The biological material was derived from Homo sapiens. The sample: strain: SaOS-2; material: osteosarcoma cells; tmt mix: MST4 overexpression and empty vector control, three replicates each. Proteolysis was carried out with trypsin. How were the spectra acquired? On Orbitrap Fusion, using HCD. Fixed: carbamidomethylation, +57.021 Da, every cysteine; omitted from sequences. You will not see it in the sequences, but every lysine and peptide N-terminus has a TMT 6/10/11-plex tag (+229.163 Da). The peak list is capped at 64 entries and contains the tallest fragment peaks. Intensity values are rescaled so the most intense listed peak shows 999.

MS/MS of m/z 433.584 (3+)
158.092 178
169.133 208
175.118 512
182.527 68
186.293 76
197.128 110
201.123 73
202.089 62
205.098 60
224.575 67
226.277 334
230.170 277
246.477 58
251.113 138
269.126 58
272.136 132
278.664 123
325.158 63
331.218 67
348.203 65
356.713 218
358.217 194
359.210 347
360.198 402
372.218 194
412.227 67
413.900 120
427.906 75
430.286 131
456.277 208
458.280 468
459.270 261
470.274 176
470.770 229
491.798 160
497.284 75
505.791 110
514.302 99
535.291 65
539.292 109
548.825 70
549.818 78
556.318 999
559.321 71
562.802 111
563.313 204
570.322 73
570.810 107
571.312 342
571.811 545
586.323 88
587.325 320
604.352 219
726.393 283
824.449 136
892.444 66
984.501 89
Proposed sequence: EVERPVANR, probability 0.99
PTMs: only the fixed ones; Elemental formula: C52[13C]4H96N17[15N]O17; Matched intensity: 62%; Bonds covered: 8 of 8; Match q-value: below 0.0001; Source protein: Mediator of DNA damage checkpoint protein 1 (MDC1, Q14676); Position in protein: 918-926; Protein's organism: Homo sapiens; Precursor neutral mass: 1297.730 Da; Order not fixed by the main ion series: none
Ions assigned:
158.092 178 y1-17
169.133 208 int PV-28
175.118 512 y1
182.527 68 ?
186.293 76 ?
197.128 110 int PV
201.123 73 ?
202.089 62 ?
205.098 60 ?
224.575 67 ?
226.277 334 ?
230.170 277 tag ion
246.477 58 ?
251.113 138 ?
269.126 58 ?
272.136 132 y2-17
278.664 123 y5^2
325.158 63 ?
331.218 67 a1
348.203 65 y6-17^2
356.713 218 y6^2
358.217 194 ?
359.210 347 b1
360.198 402 y3
372.218 194 b4^2
412.227 67 b5-17^2
413.900 120 ?
427.906 75 parent-17^3
430.286 131 a2
456.277 208 ?
458.280 468 b2
459.270 261 y4
470.274 176 b6^2
470.770 229 y8^2
491.798 160 ?
497.284 75 b7-17^2
505.791 110 b7^2
514.302 99 ?
535.291 65 ?
539.292 109 y5-17
548.825 70 ?
549.818 78 ?
556.318 999 y5
559.321 71 a3
562.802 111 ?
563.313 204 ?
570.322 73 ?
570.810 107 ?
571.312 342 ?
571.811 545 ?
586.323 88 ?
587.325 320 b3
604.352 219 ?
726.393 283 b4-17
824.449 136 y7-17
892.444 66 ?
984.501 89 ?